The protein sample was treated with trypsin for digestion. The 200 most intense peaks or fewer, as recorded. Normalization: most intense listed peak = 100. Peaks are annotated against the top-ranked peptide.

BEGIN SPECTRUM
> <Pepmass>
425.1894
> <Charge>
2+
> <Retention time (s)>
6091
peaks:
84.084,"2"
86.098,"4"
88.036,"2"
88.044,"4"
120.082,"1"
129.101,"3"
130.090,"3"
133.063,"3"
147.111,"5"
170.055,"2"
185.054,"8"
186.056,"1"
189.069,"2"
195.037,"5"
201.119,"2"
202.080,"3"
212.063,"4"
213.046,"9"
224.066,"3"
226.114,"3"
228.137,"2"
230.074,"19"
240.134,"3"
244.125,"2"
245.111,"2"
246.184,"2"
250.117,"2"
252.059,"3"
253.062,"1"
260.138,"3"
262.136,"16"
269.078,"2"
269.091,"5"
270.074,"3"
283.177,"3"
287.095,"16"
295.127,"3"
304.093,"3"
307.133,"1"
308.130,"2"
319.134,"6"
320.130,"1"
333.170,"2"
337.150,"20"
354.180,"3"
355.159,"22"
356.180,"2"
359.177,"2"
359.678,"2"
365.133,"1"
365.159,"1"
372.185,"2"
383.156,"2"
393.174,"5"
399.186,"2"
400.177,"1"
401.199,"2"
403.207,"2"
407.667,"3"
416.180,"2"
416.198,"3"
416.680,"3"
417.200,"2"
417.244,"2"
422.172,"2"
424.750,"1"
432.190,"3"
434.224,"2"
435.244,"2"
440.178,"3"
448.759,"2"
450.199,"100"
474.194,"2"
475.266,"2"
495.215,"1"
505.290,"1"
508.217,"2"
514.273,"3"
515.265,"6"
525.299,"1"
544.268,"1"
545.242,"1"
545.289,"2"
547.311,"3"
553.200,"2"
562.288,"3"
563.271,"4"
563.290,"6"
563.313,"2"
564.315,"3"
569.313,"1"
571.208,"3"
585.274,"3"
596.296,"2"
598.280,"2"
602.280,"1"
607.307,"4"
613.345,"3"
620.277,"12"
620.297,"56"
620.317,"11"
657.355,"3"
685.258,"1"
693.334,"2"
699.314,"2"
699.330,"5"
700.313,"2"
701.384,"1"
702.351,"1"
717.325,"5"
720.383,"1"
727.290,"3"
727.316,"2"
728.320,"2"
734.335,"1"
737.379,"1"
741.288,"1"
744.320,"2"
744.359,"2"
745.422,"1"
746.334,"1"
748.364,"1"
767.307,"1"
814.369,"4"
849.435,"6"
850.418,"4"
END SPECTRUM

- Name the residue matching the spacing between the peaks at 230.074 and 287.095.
  Observed 57.021, residue mass 57.021, matched to glycine (G).

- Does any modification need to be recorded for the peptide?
  None to report.

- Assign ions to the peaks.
  129.101 y1-18
147.111 y1
189.069 int GM
202.080 a2
212.063 b2-18
213.046 b2-17
230.074 b2
244.125 y2-18
245.111 y2-17
262.136 y2
270.074 b3-17
287.095 b3
304.093 int GMD
372.185 a4
383.156 b4-17
393.174 y3
400.177 b4
416.180 precursor-18^2+
416.680 precursor-17^2+
432.190 y4-18
440.178 b5-17
450.199 y4
563.271 y5
571.208 b6-17
602.280 y6-18
620.297 y6
685.258 b7-18
717.325 y7-17
734.335 y7

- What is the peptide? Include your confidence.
  DNGIGMDK
Assignment confidence: 99%
Other contenders: none

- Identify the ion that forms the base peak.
  The ion y4 gives the peak at m/z 450.199; it corresponds to the last 4 residues (GMDK), charge 1+.